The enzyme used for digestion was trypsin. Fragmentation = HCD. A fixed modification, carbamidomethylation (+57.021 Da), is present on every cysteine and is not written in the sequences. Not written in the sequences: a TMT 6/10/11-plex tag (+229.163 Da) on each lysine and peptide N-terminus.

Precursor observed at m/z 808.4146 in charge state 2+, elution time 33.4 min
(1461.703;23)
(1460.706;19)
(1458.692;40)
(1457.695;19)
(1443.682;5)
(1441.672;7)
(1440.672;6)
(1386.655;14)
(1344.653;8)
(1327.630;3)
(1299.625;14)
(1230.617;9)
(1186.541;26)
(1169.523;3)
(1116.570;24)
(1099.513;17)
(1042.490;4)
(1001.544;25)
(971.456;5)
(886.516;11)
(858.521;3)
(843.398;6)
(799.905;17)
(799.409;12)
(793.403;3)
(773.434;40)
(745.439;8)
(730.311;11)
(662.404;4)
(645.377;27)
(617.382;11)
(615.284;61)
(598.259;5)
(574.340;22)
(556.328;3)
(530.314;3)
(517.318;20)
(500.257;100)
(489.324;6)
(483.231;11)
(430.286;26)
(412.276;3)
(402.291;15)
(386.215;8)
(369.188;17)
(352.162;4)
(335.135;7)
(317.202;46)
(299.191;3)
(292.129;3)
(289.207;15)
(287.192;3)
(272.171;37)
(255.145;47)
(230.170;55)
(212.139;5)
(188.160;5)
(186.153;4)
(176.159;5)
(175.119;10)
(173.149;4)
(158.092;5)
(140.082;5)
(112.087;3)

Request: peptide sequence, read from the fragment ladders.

Neutral precursor mass: 1614.815 Da, from m/z 808.4146 at charge 2+.

y ladder as read from the C-terminus, with water plus a proton (19.018) as the base:
y1 175.119: +156.101 = R
y2 272.171: +97.052 = P
y3 386.215: +114.044 = N
y4 500.257: +114.042 = N
y5 615.284: +115.027 = D
y6 730.311: +115.027 = D
y7 843.398: +113.087 = L/I
y8 971.456: +128.058 = Q
y9 1042.490: +71.034 = A
y10 1099.513: +57.023 = G
y11 1186.541: +87.028 = S
y12 1299.625: +113.084 = L/I
The gap from the last y ion to the whole peptide (MH+) is 316.20, which corresponds to S with the terminal +229.16

From a start of one proton (1.007), the b ions read from the N-terminal end:
b1 317.202: +316.195 = S with the terminal +229.16
b2 430.286: +113.084 = L/I
b3 517.318: +87.032 = S
b4 574.340: +57.022 = G
b5 645.377: +71.037 = A
b6 773.434: +128.057 = Q
b7 886.516: +113.082 = L/I
b8 1001.544: +115.028 = D
b9 1116.570: +115.026 = D
b10 1230.617: +114.047 = N
b11 1344.653: +114.036 = N
From the last b ion to the whole peptide (MH+ - H2O): 253.16 = a gap consistent with P + R

The peptide that matches is SLSGAQIDDNNPR, with a calculated mass of 1614.816 Da. The mass differences alone cannot distinguish L from I.

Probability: 99%
Fragment matches: 112.087 is imm(R-NH3) | 158.092 is y1-NH3 | 175.119 is y1 | 230.170 is tag ion | 255.145 is y2-NH3 | 272.171 is y2 | 289.207 is a1 | 317.202 is b1 | 369.188 is y3-NH3 | 386.215 is y3 | 402.291 is a2 | 412.276 is b2-H2O | 430.286 is b2 | 483.231 is y4-NH3 | 489.324 is a3 | 500.257 is y4 | 517.318 is b3 | 556.328 is b4-H2O | 574.340 is b4 | 598.259 is y5-NH3 | 615.284 is y5 | 617.382 is a5 | 645.377 is b5 | 730.311 is y6 | 745.439 is a6 | 773.434 is b6 | 799.409 is prec-H2O^2 | 799.905 is prec-NH3^2 | 843.398 is y7 | 858.521 is a7 | 886.516 is b7 | 971.456 is y8 | 1001.544 is b8 | 1042.490 is y9 | 1099.513 is y10 | 1116.570 is b9 | 1169.523 is y11-NH3 | 1186.541 is y11 | 1230.617 is b10 | 1299.625 is y12 | 1327.630 is b11-NH3 | 1344.653 is b11